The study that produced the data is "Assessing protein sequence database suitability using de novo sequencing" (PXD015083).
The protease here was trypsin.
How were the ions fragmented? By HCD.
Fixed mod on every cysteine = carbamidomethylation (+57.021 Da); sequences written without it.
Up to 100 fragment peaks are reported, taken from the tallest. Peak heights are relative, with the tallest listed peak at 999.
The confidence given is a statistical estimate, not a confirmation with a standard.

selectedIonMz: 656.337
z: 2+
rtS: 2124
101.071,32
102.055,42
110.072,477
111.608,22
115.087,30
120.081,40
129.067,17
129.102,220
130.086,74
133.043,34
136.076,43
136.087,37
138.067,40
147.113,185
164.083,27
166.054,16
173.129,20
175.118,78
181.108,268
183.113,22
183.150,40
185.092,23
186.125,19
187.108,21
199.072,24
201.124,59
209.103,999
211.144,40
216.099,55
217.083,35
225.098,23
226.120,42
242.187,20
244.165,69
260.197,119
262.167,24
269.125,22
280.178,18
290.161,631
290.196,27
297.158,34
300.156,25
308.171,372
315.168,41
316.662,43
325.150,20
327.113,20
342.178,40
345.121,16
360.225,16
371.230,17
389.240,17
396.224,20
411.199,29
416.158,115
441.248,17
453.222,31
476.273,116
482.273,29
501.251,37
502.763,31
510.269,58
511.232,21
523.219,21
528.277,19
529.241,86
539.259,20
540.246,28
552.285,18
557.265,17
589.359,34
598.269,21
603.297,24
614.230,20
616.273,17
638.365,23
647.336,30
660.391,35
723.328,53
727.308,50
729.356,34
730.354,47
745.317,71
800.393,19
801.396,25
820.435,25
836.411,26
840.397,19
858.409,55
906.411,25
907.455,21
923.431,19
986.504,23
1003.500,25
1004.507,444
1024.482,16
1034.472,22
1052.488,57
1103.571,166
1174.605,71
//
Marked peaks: 147.113 [y_1], 260.197 [y_2], 389.240 [y_3], 476.273 [y_4], 589.359 [y_5], 660.391 [y_6], 820.435 [y_7], 907.455 [y_8], 1004.507 [y_9], 502.763 [y_9^2], 1103.571 [y_10], 552.285 [y_10^2], 1174.605 [y_11], 209.103 [b_2], 308.171 [b_3], 723.328 [b_7], 836.411 [b_8], 923.431 [b_9], 1052.488 [b_10], 129.102 [y_1-H2O], 130.086 [y_1-NH3], 242.187 [y_2-H2O], 371.230 [y_3-H2O], 986.504 [y_9-H2O], 290.161 [b_3-H2O], 453.222 [b_9-H2O^2], 1034.472 [b_10-H2O], 181.108 [a_2], 280.178 [a_3], 1024.482 [a_10], 647.336 [p-H2O^2], 173.129 [int. IS-CO], 183.113 [int. IS-H2O], 185.092 [int. PS], 199.072 [int. SE-H2O], 201.124 [int. IS], 217.083 [int. SE], 327.113 [int. PSC-H2O], 345.121 [int. PSC], 416.158 [int. PSCA], 529.241 [int. PSCAI], 616.273 [int. PSCAIS], 102.055 [imm E], 110.072 [imm H], 133.043 [imm C(cam)]
Candidate sequences:
1) HAVPSCAISEIK, very strong
Modified residues: only the fixed ones | Molecular formula: C56H94N16O18S | Monoisotopic mass: 1310.6653 Da | Intensity explained: 75% | Cleavages seen: 11 of 11 | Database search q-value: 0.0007 | Protein: Transcobalamin 1 (TCN1, A0A0B4UD87)